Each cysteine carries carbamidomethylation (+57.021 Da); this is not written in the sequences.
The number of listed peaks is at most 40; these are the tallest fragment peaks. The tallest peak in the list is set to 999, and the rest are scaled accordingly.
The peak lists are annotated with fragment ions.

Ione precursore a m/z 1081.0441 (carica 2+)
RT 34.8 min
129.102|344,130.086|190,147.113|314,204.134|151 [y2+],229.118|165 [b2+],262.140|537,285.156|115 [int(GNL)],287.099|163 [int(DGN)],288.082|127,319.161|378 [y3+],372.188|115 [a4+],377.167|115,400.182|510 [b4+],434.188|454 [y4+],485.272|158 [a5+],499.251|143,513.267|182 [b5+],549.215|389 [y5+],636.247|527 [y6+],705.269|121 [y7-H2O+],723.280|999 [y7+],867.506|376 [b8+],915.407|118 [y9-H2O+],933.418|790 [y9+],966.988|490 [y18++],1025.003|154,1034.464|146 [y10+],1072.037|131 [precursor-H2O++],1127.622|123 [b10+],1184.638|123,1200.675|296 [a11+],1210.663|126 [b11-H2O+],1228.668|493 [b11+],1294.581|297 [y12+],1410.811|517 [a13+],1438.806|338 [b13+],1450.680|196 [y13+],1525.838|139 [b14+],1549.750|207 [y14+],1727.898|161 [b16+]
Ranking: {"IDGNLVVRPYTPISSDDDKG": 0.99}
Elemental formula: C93H149N25O34; Calculated monoisotopic mass: 2160.0699 Da; Precursor mass error: +1.7 ppm; Matched intensity: 82%; Bond coverage: 14 of 19; From protein: NADH-cytochrome b5 reductase 3 (CYB5R3, P00387); Protein's organism: Homo sapiens; Residues the ladder does not order: I1-D2, G3-N4, P9-Y10, P12-I13, K19-G20

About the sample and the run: The sample derives from Homo sapiens. The sample: clinical group: histologically normal; time: fetal; material: testis; extract: SDS-PAGE gel protein fractionation; method: gel fractionation, LTQ Orbitrap Velos; fraction: 16. Fragmentation mode: HCD.